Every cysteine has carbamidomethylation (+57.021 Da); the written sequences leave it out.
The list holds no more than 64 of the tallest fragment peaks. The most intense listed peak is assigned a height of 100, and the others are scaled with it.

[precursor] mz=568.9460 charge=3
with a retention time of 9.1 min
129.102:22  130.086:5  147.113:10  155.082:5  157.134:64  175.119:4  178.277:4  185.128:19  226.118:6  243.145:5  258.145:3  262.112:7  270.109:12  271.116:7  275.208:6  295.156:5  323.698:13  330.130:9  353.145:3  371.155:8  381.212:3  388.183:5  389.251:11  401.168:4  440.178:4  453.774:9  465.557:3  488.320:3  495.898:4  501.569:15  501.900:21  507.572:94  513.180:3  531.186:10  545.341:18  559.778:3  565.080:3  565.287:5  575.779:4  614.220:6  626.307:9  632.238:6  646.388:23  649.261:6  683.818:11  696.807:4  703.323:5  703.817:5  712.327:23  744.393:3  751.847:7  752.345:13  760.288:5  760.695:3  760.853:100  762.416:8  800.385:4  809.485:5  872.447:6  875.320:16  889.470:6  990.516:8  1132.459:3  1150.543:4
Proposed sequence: ALPGDTCTQDTGVNKK (99%)
Elemental formula: C69H117N21O27S | Calculated monoisotopic mass: 1703.8148 Da | Precursor mass error: +0.8 ppm | Intensity explained: 75% | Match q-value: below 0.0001 | Source protein: Synaptonemal complex protein 2 (Sycp2, Q9CUU3) | Protein positions: 623-638 | Measured neutral mass: 1703.816 Da | Order not shown by the fragments: A1-L2
Peak assignments: 129.102 = y1-H2O; 130.086 = y1-NH3; 147.113 = y1; 155.082 = PG internal; 157.134 = a2; 185.128 = b2; 243.145 = NK internal; 258.145 = TGV internal; 270.109 = PGD internal; 275.208 = y2; 323.698 = y6++; 371.155 = PGDT internal; 381.212 = y7++; 389.251 = y3; 488.320 = y4; 507.572 = y14+++; 531.186 = PGDTC internal; 545.341 = y5; 575.779 = y10++; 626.307 = y11++; 632.238 = PGDTCT internal; 646.388 = y6; 683.818 = y12++; 703.323 = y13-H2O++; 703.817 = y13-NH3++; 712.327 = y13++; 744.393 = y7-NH3; 751.847 = y14-H2O++; 752.345 = y14-NH3++; 760.853 = y14++; 872.447 = y8-NH3; 889.470 = y8; 990.516 = y9; 1150.543 = y10

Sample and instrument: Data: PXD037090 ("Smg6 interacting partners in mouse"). This one is from Mus musculus. Sample conditions: material: chromatoid body from testis; genotype: Smg6 germ-cell conditional knockout (Ngn3-Cre); extract: DDX4 immunoprecipitation (chromatoid body isolation). Proteins were proteolysed with trypsin. Fragmentation: HCD; instrument: LTQ Orbitrap Elite.